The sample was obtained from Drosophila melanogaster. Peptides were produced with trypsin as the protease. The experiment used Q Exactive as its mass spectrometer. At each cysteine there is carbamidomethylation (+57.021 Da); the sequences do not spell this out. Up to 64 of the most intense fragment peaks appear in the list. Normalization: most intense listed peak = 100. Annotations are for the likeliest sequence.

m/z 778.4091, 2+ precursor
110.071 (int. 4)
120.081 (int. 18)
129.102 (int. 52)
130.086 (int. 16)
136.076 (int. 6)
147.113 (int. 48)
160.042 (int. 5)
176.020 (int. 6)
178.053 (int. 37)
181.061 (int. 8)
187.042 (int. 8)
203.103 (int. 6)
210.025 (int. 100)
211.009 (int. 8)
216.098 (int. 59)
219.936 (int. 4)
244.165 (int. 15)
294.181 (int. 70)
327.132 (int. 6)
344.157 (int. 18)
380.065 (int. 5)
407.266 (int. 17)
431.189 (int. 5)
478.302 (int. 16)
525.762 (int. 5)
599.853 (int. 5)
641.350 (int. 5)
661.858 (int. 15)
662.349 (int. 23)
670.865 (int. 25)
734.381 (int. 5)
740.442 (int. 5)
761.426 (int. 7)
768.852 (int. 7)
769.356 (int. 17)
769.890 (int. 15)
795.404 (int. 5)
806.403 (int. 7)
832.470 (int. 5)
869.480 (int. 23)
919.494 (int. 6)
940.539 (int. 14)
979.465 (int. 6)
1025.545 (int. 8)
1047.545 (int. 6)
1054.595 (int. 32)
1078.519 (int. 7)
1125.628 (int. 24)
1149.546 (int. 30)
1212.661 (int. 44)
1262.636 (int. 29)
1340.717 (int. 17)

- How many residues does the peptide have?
  The peptide is 14 residues long.

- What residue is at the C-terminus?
  The residue is lysine (K).

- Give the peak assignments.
  - 147.113: y1 +K
- 294.181: y2 +F
- 407.266: y3 +I
- 478.302: y4 +A
- 740.442: y6 +YV
- 869.480: y7 +E
- 1054.595: y9 +GK
- 1125.628: y10 +A
- 1212.661: y11 +S
- 1340.717: y12 +Q
- 670.865: y12^2
- 216.098: b2 +SQ
- 344.157: b3 +Q
- 431.189: b4 +S
- 1078.519: b10
- 1149.546: b11 +A
- 1262.636: b12 +I
- 129.102: y1-H2O
- 130.086: y1-NH3
- 661.858: y12-H2O^2
- 662.349: y12-NH3^2
- 327.132: b3-NH3
- 769.890: p-NH3^2
- 120.081: imm. F
- 136.076: imm. Y

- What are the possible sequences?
  SQQSAGKEYVAIFK
ID confidence: 99%
Other contenders: none

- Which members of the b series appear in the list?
  b2, b3, b4, b10, b11 and b12.

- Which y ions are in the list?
  y1, y2, y3, y4, y6, y7, y9, y10, y11 and y12.

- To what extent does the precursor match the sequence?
  Theory gives m/z 778.4094; the error is then -0.4 ppm.

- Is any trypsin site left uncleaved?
  1 missed: after K7.